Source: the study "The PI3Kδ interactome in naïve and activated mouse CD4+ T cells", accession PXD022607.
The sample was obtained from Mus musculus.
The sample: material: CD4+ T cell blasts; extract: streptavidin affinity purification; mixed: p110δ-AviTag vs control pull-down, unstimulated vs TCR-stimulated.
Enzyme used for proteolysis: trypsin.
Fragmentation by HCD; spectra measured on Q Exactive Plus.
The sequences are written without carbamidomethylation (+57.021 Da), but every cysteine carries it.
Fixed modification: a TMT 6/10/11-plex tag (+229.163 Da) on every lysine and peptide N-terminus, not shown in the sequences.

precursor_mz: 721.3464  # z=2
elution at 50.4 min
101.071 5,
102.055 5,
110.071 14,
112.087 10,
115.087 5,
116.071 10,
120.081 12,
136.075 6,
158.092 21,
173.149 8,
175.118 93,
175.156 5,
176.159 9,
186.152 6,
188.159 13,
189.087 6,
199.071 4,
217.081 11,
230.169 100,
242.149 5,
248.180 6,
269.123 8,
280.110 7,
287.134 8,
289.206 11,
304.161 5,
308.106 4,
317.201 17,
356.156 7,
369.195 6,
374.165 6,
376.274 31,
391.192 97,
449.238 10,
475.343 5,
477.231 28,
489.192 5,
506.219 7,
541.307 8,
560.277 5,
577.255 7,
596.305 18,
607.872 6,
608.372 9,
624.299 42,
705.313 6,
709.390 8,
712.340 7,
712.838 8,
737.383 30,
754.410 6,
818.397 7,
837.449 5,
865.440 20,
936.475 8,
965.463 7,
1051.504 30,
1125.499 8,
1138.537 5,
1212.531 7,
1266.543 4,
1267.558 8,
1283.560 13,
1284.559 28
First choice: SCFLQADSER
Conf.: 0.99
Also possible: -
Modifications: only the fixed ones
Chemical formula: C57[13C]4H97N16[15N]O21S
Theoretical neutral mass: 1440.6870 Da
Precursor error: -6.1 ppm
Explained intensity: 75%
Cleavages seen: 9 of 9
Taxon: Mus musculus
Order taken from the database: none
Matched peaks:
ion	m/z
y1	175.12
y2	304.16
y3	391.19
y4	506.22
y5	577.26
y6	705.31
y7	818.40
y8	965.46
y9	1125.50
b1	317.20
b2	477.23
b3	624.30
b4	737.38
b5	865.44
b6	936.48
b7	1051.50
b8	1138.54
y1-NH3	158.09
y2-NH3	287.13
y3-NH3	374.17
y4-NH3	489.19
a1	289.21
a2	449.24
a3	596.31
a4	709.39
a5	837.45
p-H2O++	712.34
p-NH3++	712.84
SE-CO internal	189.09
SE-H2O internal	199.07
SE internal	217.08
LQ internal	242.15
CF-CO internal	280.11
CF internal	308.11
immonium Q	101.07
immonium E	102.06
immonium R-NH3	112.09
immonium F	120.08
whole tag	230.17